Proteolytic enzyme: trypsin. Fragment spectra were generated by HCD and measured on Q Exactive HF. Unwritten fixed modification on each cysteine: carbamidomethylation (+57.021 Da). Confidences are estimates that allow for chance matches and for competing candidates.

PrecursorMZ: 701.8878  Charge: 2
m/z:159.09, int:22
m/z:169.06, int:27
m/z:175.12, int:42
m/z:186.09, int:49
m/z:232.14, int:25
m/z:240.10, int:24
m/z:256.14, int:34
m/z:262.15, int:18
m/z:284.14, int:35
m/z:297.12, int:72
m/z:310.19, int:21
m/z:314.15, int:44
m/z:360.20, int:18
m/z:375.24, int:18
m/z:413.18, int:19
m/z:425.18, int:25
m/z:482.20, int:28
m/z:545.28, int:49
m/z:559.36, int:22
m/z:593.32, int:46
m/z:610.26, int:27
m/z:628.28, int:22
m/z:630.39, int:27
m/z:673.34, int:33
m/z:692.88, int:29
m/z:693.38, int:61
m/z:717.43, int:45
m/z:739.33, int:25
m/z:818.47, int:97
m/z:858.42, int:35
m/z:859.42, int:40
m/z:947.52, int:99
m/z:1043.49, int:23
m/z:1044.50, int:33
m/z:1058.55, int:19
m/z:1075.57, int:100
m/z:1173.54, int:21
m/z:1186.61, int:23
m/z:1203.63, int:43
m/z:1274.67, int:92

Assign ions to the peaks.
m/z 175.12: y1
m/z 262.15: y2
m/z 310.19: b3-H2O
m/z 375.24: y3
m/z 559.36: y5
m/z 593.32: y11-H2O++
m/z 630.39: y6
m/z 692.88: parent-H2O++
m/z 693.38: parent-NH3++
m/z 717.43: y7
m/z 818.47: y8
m/z 947.52: y9
m/z 1058.55: y10-NH3
m/z 1075.57: y10
m/z 1186.61: y11-NH3
m/z 1203.63: y11
m/z 1274.67: y12

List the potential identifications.
KAQQETSAALLSR (confident)

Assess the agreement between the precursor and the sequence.
Calculation gives m/z 701.8861, hence an error of +2.5 ppm.

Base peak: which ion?
m/z 1075.57 is y10: the last 10 residues (QETSAALLSR), charge 1+.